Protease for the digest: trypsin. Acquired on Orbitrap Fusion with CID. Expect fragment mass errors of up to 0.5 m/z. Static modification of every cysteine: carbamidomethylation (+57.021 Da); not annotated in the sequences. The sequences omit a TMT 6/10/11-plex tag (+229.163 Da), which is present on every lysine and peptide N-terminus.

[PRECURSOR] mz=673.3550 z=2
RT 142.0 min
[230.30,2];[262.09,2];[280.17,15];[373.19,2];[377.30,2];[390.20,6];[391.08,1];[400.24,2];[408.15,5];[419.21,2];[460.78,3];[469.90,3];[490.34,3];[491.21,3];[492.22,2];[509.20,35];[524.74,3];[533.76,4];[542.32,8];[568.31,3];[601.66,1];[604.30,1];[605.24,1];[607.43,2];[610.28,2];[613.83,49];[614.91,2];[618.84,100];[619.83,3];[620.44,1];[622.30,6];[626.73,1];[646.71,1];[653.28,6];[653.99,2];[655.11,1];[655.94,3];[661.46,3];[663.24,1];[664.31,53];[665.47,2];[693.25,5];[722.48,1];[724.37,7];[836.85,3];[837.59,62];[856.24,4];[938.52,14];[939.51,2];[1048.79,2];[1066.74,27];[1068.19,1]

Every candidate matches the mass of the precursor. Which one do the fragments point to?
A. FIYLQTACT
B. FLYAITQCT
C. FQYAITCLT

Option: B; peptide: FLYAITQCT. Series b and y, matched ions: 7 for A, 13 for B and 2 for C.

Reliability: 99%
Ions assigned:
262.09,y2-H2O
280.17,y2
390.20,y3-H2O
408.15,y3
490.34,b2
491.21,y4-H2O
509.20,y4
622.30,y5
653.28,b3
664.31,precursor-H2O++
693.25,y6
724.37,b4
837.59,b5
856.24,y7
938.52,b6
939.51,b6 13C
1066.74,b7